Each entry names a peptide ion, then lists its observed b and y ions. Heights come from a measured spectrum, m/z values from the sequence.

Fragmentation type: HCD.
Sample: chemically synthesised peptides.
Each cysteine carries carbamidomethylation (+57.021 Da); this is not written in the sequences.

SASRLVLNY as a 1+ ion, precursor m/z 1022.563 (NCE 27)
841.489 100 [b8]
402.210 55 [b4]
727.446 27 [b7]
614.362 21 [b6]
515.294 13 [b5]
864.494 12 [y7]
296.124 8 [y2]
508.277 7 [y4]

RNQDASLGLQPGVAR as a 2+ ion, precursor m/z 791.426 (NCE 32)
1068.616 100 [y11]
514.237 89 [b4]
1083.554 46 [b10]
175.119 38 [y1]
499.293 27 [y10++]
499.299 27 [y5]
1425.745 18 [y14]
955.496 16 [b9]
842.411 16 [b8]
1407.734 16 [b14]
797.463 12 [y8]
997.579 9 [y10]
785.390 9 [b7]
910.547 7 [y9]
1183.643 7 [y12]
1311.702 6 [y13]
627.357 5 [y6]
672.306 5 [b6]
421.709 5 [b8++]
585.274 4 [b5]
271.151 4 [b2]
246.156 4 [y2]
1237.628 4 [b12]
1336.697 4 [b13]
399.210 3 [b3]

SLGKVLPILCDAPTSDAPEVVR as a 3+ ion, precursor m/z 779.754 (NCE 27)
535.777 100 [y10++]
1070.548 83 [y10]
598.392 41 [b6]
808.529 30 [b8]
921.613 24 [b9]
1267.708 23 [b12]
872.447 21 [y8]
973.495 15 [y9]
785.415 15 [y7]
571.296 12 [y11++]
598.839 11 [b11++]
870.435 11 [y16++]
485.308 8 [b5]
201.123 8 [b2]
634.358 8 [b12++]
1256.612 7 [y12]
1141.585 7 [y11]
461.310 6 [b9++]
348.226 6 [b7++]
175.119 6 [y1]
1196.671 6 [b11]
274.187 6 [y2]
541.326 4 [b10++]
300.179 4 [y5++]
1416.642 4 [y13]
373.256 3 [y3]
386.240 3 [b4]
404.768 3 [b8++]
1081.644 2 [b10]
695.445 2 [b7]
708.825 2 [y13++]
765.367 2 [y14++]
502.298 1 [y4]
1069.070 1 [y20++]
258.145 1 [b3]
682.884 1 [b13++]
869.956 1 [b17++]
926.977 1 [y17++]
487.251 1 [y9++]
733.408 1 [b14++]
1032.538 1 [b20++]
335.698 1 [y6++]

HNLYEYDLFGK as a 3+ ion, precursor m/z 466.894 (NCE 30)
365.193 100 [b3]
204.134 82 [y2]
147.113 79 [y1]
657.299 71 [b5]
579.314 71 [y5]
351.203 65 [y3]
528.257 62 [b4]
252.109 62 [b2]
742.377 49 [y6]
464.287 42 [y4]
871.420 11 [y7]

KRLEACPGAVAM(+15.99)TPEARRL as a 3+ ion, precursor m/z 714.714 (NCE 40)
371.222 100 [y6++]
492.258 85 [b9++]
983.509 72 [b9]
258.174 53 [y4++]
456.740 49 [b8++]
912.472 32 [b8]
758.398 32 [b6]
541.792 29 [b10++]
741.437 27 [y6]
527.330 21 [b4]
288.203 19 [y2]
285.203 15 [b2]
598.367 15 [b5]
379.703 14 [b6++]
515.341 11 [y4]
842.484 10 [y7]
1153.615 10 [b11]
428.229 10 [b7++]
577.311 9 [b11++]
421.746 9 [y7++]
1082.578 7 [b10]
132.102 4 [y1]

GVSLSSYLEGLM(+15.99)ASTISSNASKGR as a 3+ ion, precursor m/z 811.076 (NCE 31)
1038.007 100 [y20++]
748.380 82 [y15++]
806.411 79 [y8]
869.444 76 [y17++]
994.491 63 [y19++]
812.902 56 [y16++]
244.129 56 [b3]
950.975 49 [y18++]
1107.575 47 [y11]
157.097 43 [b2]
1178.612 42 [y12]
1020.543 36 [y10]
919.496 34 [y9]
1325.648 30 [y13]
1138.065 29 [y22++]
1094.549 27 [y21++]
663.328 27 [y13++]
1495.753 24 [y15]
719.379 22 [y7]
175.119 21 [y1]
518.305 17 [y5]
232.140 10 [y2]
807.425 9 [b8]
1129.054 8 [b23++]
447.267 8 [y4]
632.347 8 [y6]
993.489 7 [b10]
1106.573 7 [b11]
360.235 5 [y3]

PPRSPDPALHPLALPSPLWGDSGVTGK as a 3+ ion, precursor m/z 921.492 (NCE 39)
650.326 100 [b6]
931.500 44 [b9]
534.783 39 [b10++]
305.182 32 [y3]
548.304 19 [y6]
720.352 18 [y8]
1068.558 18 [b10]
204.134 17 [y2]
675.370 17 [b13++]
639.851 15 [b12++]
818.416 14 [b8]
1300.653 14 [y13]
409.711 14 [b8++]
583.309 13 [b11++]
1116.568 12 [y11]
906.432 12 [y9]
466.253 10 [b9++]
147.113 9 [y1]
351.214 8 [b3]
731.912 8 [b14++]
461.272 7 [y5]
325.666 6 [b6++]
663.331 6 [y7]
404.250 4 [y4]
374.193 4 [b7++]
438.246 4 [b4]
823.954 3 [b16++]
1203.600 3 [y12]
558.788 3 [y11++]
1462.817 3 [b14]
929.023 3 [b18++]
1019.516 2 [y10]
747.378 2 [b7]
1349.732 2 [b13]
1694.911 1 [y17]
195.113 1 [b2]
916.489 1 [y18++]
1484.774 1 [y15]
1413.737 1 [y14]
780.438 1 [b15++]

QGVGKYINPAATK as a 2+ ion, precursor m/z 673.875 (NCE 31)
877.478 100 [y8]
487.287 91 [y5]
248.160 80 [y2]
1062.594 74 [y10]
147.113 59 [y1]
601.330 52 [y6]
714.414 45 [y7]
319.198 44 [y3]
285.156 44 [b3]
186.087 38 [b2]
581.335 13 [y11++]
609.846 12 [y12++]
1005.573 12 [y9]
531.801 11 [y10++]
503.290 11 [y9++]
470.272 9 [b5]
514.780 7 [b10++]

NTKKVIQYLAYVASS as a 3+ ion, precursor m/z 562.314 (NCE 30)
193.082 100 [y2]
661.877 93 [b11++]
580.345 72 [b10++]
106.050 42 [y1]
711.411 30 [b12++]
571.356 20 [b5]
216.098 17 [b2]
344.193 14 [b3]
684.440 11 [b6]
544.827 9 [b9++]
975.562 9 [b8]
812.499 8 [b7]
488.285 8 [b8++]
746.930 8 [b13++]
1088.646 7 [b9]
472.288 7 [b4]